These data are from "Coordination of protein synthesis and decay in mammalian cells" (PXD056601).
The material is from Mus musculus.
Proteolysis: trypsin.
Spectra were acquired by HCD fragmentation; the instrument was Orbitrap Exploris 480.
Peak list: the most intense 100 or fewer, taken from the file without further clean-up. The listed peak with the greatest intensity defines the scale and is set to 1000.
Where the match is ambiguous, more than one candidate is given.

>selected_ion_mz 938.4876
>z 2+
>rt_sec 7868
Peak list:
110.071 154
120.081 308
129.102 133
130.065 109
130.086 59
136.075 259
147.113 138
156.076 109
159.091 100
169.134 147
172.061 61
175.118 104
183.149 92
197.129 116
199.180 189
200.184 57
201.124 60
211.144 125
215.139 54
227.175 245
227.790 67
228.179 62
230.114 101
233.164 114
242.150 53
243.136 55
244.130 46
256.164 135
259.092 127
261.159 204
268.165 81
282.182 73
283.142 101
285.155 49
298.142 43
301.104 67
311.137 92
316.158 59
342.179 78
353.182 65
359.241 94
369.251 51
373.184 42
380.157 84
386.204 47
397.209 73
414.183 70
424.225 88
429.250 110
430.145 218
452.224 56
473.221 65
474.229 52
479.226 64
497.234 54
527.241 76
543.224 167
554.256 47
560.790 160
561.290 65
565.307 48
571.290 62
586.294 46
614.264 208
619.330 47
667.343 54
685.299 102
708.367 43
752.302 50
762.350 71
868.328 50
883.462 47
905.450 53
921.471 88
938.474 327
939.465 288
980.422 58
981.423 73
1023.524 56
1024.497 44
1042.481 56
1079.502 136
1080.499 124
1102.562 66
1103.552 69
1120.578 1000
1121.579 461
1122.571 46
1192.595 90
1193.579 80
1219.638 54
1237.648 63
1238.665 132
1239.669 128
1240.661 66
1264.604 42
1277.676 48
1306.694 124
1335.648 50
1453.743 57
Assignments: y1 (156.076), y3 (342.179), y4 (473.221), y5 (586.294), y10 (1079.502), y11 (1192.595), b3 (285.155), b4 (386.204), b6 (571.290), b5-NH3 (497.234), b6-NH3 (554.256), b7-NH3 (667.343), imm H (110.071), imm F (120.081), y10 13C (1080.499)
Plausible peptides:
1. LGNTQGIISAFSTIMSVH (prob. 90%)
Precursor mass error: +2.5 ppm
Share of listed intensity explained: 13%
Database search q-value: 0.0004
Source protein: ATP synthase peripheral stalk subunit OSCP, mitochondrial (Atp5po, Q9DB20)
Taxon: Mus musculus
Precursor neutral mass: 1874.961 Da
Stretches of unproven order: L1-N3, Q5-G6, S9-T13, S16-V17